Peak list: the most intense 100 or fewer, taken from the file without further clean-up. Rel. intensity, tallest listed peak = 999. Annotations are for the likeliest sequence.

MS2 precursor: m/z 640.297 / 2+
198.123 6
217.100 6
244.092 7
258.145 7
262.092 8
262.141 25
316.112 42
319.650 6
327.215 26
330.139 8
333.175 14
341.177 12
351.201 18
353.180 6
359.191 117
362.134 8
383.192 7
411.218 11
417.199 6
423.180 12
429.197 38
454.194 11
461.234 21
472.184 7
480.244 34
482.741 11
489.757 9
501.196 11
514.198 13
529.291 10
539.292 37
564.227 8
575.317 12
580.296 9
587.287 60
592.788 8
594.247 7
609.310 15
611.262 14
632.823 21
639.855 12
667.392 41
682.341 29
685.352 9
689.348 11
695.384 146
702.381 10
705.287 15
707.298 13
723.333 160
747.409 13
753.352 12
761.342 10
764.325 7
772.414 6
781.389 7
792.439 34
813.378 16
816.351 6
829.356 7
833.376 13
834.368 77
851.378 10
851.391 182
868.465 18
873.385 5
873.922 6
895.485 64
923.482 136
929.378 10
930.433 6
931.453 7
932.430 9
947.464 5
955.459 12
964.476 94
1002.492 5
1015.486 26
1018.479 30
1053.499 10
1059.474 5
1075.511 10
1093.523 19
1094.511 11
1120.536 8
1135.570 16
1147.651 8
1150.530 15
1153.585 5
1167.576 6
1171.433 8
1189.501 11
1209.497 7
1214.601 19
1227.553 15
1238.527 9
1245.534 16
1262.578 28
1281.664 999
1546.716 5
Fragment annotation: 351.20: y3 +FGK, 480.24: y4 +E, 723.33: y6 +DQ, 851.39: y7 +Q, 964.48: y8 +L, 482.74: y8(2+), 1093.52: y9 +E, 316.11: b3 +DAE, 429.20: b4 +L, 929.38: b8, 833.38: y7-H2O, 834.37: y7-NH3, 417.20: y7-H2O(2+), 947.46: y8-NH3, 1075.51: y9-H2O, 501.20: QDQE internal
Candidates, best first:
* DAELQDQEFGK, 99%
Elemental formula: C54H82N14O22; Calculated mass: 1278.5728 Da; Backbone bonds with an ion: 6 of 10; Protein: 182 kDa tankyrase-1-binding protein (TNKS1BP1, Q9C0C2); Residues: 859-869; Protein's organism: Homo sapiens; Observed mass: 1278.579 Da

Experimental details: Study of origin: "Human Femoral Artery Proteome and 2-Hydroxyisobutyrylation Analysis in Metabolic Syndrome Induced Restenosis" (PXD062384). The analysed material came from Homo sapiens. The proteins were cleaved with trypsin. Instrument = timsTOF Pro. Where isotope peaks gave a fragment's charge, it was converted to its singly charged m/z.